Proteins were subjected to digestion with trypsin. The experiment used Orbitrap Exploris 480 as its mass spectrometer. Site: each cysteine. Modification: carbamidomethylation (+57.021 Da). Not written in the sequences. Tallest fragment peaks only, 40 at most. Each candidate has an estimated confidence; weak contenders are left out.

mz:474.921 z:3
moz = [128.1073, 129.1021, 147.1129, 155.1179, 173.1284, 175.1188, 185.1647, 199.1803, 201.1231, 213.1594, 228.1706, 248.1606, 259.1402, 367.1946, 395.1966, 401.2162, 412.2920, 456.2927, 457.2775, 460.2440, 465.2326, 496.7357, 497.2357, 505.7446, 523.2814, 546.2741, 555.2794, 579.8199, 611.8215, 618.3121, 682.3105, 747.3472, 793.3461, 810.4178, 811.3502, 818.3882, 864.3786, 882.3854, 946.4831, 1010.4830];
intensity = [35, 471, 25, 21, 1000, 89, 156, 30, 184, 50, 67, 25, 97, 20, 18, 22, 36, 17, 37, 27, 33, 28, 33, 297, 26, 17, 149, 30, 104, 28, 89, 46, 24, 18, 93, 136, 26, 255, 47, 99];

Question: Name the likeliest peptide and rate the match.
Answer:
#1 SLIVKAEGTEM(+15.99)TK (prob. 99%)

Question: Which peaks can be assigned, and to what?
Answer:
129.1021 y1-H2O
147.1129 y1
173.1284 a2
185.1647 IV-CO internal
201.1231 b2
213.1594 IV internal
228.1706 VK internal
248.1606 y2
395.1966 y3
412.2920 IVKA internal
460.2440 y4-CH4SO
496.7357 y9-H2O^2+
497.2357 y9-NH3^2+
505.7446 y9^2+
523.2814 y10-CH4SO^2+
546.2741 y10-H2O^2+
555.2794 y10^2+
579.8199 y11-CH4SO^2+
611.8215 y11^2+
618.3121 y6-CH4SO
682.3105 y6
747.3472 y7-CH4SO
793.3461 y7-H2O
811.3502 y7
818.3882 y8-CH4SO
864.3786 y8-H2O
882.3854 y8
946.4831 y9-CH4SO
1010.4830 y9

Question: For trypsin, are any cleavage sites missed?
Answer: The count is 1, after K5.

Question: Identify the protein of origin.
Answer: Alpha-2-macroglobulin (LOC127362163, A0A8P4KEH9), residues 920 to 932 (other genes whose proteins hold it: 12).

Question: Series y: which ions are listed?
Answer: y1, y2, y3, y6, y7, y8, y9, y10 and y11.

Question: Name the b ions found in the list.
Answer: b2.